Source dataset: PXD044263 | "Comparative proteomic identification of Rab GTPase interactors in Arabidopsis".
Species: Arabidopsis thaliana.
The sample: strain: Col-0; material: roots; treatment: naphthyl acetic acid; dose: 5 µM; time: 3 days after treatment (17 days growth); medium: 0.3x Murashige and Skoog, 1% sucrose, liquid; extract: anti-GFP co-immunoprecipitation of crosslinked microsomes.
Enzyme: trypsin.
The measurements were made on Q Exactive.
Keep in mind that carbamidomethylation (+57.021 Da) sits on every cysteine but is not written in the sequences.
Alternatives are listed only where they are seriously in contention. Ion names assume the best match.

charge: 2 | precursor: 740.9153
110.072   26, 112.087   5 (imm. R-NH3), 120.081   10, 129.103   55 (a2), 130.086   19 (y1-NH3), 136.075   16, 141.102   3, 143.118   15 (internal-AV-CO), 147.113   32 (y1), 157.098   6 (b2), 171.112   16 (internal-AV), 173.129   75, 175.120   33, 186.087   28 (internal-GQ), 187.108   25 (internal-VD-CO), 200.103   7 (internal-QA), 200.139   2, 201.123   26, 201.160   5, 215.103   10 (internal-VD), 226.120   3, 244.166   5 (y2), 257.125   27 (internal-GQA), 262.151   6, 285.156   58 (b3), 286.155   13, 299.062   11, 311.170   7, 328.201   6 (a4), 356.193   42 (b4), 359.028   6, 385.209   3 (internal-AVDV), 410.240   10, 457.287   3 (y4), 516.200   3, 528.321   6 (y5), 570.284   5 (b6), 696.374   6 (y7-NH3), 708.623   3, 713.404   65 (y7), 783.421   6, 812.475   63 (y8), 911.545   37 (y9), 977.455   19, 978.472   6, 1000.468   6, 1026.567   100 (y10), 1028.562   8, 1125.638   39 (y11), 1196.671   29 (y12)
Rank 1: VGQAVDVVGQAGRPK - 0.99
Mods: none
Elemental formula: C63H109N21O20
Intensity explained: 70%
Bonds covered: 11 of 14
Observed mass: 1479.816 Da